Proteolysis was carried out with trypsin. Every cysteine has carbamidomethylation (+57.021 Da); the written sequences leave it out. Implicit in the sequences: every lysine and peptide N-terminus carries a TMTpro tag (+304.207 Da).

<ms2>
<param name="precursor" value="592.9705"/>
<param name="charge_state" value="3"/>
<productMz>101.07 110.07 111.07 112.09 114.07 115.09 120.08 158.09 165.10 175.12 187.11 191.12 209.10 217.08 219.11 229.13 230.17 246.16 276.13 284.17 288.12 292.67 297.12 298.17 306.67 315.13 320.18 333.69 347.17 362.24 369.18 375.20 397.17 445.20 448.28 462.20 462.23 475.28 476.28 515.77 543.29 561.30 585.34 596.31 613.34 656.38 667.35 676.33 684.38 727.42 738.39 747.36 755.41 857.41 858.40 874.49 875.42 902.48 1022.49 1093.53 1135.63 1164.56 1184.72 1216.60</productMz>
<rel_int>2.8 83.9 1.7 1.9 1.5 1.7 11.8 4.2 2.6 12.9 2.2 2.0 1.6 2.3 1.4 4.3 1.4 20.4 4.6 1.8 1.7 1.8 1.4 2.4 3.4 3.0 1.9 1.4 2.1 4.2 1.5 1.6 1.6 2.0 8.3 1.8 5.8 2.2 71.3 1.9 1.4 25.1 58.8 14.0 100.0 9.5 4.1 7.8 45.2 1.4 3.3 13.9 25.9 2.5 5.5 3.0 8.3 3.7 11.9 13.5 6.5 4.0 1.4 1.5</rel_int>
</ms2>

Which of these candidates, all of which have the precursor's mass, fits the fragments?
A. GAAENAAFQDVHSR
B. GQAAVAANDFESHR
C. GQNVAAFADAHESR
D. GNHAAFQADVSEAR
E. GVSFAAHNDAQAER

D fits best.

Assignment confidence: very high, 99%
Matched peaks:
101.07 Imm-Q
110.07 Imm-H
111.07 Imm-H isotope
112.09 Imm-R-NH3
120.08 Imm-F
158.09 y1-NH3
175.12 y1
187.11 int VS
191.12 int AF-CO
209.10 int HA
217.08 int SE
219.11 int AF
229.13 y2-NH3
246.16 y2
276.13 int FQ
288.12 int SEA
298.17 b3-H2O 2+
315.13 int QAD
333.69 b4-H2O 2+
347.17 int AFQ
362.24 b1
375.20 y3
445.20 y4-NH3
448.28 a2
462.20 int FQAD
462.23 y4
476.28 b2
515.77 b7 2+
543.29 y5-H2O
561.30 y5
585.34 a3
596.31 b3-NH3
613.34 b3
656.38 a4
667.35 b4-NH3
676.33 y6
684.38 b4
727.42 a5
738.39 b5-NH3
747.36 y7
755.41 b5
857.41 y8-H2O
858.40 y8-NH3
874.49 a6
875.42 y8
902.48 b6
1022.49 y9
1093.53 y10
1164.56 y11
1216.60 b9